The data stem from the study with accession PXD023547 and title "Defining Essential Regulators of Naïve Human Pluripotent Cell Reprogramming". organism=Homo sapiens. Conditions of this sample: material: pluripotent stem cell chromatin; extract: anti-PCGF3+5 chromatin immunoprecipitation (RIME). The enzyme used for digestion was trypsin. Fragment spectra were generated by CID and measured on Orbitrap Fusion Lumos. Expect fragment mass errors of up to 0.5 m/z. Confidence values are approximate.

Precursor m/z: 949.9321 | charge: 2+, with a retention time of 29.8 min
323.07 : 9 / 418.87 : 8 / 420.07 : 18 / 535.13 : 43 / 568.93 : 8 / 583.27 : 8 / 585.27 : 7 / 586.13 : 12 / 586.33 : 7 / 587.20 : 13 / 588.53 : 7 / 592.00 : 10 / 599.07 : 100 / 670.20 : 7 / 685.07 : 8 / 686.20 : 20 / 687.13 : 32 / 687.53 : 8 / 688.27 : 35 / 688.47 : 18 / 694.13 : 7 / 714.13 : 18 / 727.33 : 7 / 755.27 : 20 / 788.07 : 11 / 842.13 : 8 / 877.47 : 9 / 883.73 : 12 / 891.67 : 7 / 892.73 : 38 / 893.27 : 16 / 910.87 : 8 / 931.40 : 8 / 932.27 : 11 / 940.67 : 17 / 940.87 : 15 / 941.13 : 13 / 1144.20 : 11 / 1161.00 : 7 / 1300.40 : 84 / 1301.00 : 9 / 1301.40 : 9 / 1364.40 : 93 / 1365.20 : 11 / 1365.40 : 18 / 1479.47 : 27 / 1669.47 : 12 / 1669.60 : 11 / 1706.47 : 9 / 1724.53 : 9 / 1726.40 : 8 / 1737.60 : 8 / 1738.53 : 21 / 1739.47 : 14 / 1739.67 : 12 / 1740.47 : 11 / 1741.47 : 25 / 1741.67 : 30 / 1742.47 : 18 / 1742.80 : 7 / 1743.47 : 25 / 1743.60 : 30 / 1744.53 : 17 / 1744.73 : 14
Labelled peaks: 599.07: y5+ | 714.13: y6+ | 1364.40: y11+ | 1479.47: y12+ | 420.07: b1+ | 535.13: b2+ | 592.00: b3+ | 755.27: b4+ | 842.13: b5+ | 1300.40: b8+ | 694.13: b9++ | 1724.53: b12+ | 727.33: a4+ | 940.67: parent-H2O++ | 1365.20: y11+ M+1
Leading candidate: [+304.2071]-DDGYSTK[+114.0317]DSYSSR
Confidence: 90%
Alternative assignments: none
Modifications: a TMTpro tag on the N-terminus and glutarylation on K7
Chemical formula: C73[13C]7H120N18[15N]2O33
Mass error: -0.3 ppm
Intensity explained: 41%
Cleavages seen: 9 of 12
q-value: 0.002
Residues whose order the peaks leave open: T6-K7, Y10-S12